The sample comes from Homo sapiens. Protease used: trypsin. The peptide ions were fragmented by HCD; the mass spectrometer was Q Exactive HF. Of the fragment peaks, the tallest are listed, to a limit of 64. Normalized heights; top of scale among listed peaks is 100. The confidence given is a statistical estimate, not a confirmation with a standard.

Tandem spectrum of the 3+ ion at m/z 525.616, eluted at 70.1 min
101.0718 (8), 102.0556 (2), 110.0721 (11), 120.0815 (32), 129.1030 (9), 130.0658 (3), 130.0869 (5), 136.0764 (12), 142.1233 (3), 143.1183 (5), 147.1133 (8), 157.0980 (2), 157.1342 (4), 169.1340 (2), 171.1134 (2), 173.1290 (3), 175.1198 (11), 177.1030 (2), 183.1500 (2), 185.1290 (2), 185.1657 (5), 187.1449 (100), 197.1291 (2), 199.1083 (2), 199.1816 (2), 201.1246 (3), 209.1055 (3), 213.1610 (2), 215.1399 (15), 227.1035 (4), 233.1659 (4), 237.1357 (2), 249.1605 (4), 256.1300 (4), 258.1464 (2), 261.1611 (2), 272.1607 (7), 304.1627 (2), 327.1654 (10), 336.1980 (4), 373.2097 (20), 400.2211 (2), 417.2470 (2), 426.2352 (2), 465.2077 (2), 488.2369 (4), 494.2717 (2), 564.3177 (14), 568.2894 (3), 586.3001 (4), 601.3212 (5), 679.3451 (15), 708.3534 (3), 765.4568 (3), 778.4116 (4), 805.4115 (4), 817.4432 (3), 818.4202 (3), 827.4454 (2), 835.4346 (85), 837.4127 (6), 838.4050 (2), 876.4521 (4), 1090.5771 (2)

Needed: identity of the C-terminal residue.
K = lysine.

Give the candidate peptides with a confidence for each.
LYAHTIAGFLDPEK
Chance of being right: 99%
Close rivals: none in contention

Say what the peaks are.
102.0556: immonium E
110.0721: immonium H
120.0815: immonium F
129.1030: y1-H2O
130.0869: y1-NH3
136.0764: immonium Y
147.1133: y1
249.1605: a2
258.1464: y2-H2O
373.2097: y3
488.2369: y4
568.2894: b5-H2O
586.3001: b5
601.3212: y5
805.4115: y7
827.4454: b8
876.4521: y8
1090.5771: y10
Probably co-isolated: TIGVDFLER, charge 2, m/z 525.29; its peaks: y1 175.1198, b2 215.1399, b3 272.1607, y2 304.1627, y3 417.2470, y4 564.3177, y5 679.3451, y6 778.4116, y7 835.4346